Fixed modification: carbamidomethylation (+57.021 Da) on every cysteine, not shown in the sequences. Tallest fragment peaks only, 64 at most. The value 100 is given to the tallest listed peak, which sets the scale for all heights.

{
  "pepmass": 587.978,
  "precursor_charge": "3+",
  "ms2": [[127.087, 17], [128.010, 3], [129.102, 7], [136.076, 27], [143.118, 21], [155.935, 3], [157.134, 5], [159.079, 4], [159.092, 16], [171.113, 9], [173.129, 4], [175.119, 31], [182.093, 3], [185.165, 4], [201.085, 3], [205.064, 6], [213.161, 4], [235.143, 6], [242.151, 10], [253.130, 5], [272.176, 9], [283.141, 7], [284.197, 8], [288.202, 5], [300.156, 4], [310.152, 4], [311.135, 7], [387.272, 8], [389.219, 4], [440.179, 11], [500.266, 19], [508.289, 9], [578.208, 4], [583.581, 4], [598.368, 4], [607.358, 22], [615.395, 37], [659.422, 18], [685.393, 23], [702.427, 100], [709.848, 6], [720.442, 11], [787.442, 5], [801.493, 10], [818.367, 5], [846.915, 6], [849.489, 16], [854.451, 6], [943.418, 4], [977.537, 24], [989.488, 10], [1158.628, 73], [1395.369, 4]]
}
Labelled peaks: y1+ +R = 175.119 | y2+ +I = 288.202 | y3+ +V = 387.272 | y5+ +GK(carb) = 615.395 | y6+ +S = 702.427 | y7+ +V = 801.493 | b2+ +GL = 171.113 | b3+ +I = 284.197 | y5-NH3+ = 598.368 | y6-NH3+ = 685.393 | b9-H2O+ = 943.418 | a2+ = 143.118
Proposed peptide: GLIQGM(ox)EDTVSGK(carb)VIR
Confidence: fairly confident
PTMs: oxidation on M6 and carbamylation on K13 | Chemical formula: C73H128N22O26S | Calculated monoisotopic mass: 1760.9091 Da | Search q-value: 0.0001 | Source protein: Elongation factor G 1 (fusA, Q9HWD2) | Residues: 643-658 | Protein's organism: Pseudomonas aeruginosa | Order not shown by the fragments: G1-L2, Q4-T9, G12-K13

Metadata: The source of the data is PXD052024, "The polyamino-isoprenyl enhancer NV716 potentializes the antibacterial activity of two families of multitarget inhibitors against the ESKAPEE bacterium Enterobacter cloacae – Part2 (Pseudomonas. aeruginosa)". Organism(s): Pseudomonas aeruginosa BWHPSA046. Recorded for this sample: strain: PAO1; material: total cell lysate; extract: streptavidin enrichment of desthiobiotin-clicked proteins. The digest was prepared with trypsin. Analysis was carried out on Q Exactive Plus. Processing: isotope clusters collapsed and converted to charge 1; other peaks left as measured.